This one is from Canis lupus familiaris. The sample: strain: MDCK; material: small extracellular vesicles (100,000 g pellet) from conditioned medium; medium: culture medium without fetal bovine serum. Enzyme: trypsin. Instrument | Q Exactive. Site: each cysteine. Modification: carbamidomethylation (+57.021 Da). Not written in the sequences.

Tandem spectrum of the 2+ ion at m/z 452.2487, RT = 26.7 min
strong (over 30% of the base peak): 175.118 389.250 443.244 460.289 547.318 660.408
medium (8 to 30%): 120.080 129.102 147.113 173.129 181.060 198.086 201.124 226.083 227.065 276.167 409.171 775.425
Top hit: QDLSAITR, probability 0.99
Chemical formula: C37H66N12O14 | Theoretical neutral mass: 902.4821 Da | Intensity explained: 87% | Observed mass: 902.483 Da | Stretches of unproven order: none
Peak labels:
173.129	LS-CO internal
175.118	y1
201.124	LS internal
226.083	b2-H2O
227.065	b2-NH3
276.167	y2
389.250	y3
443.244	precursor-H2O++
460.289	y4
547.318	y5
660.408	y6
775.425	y7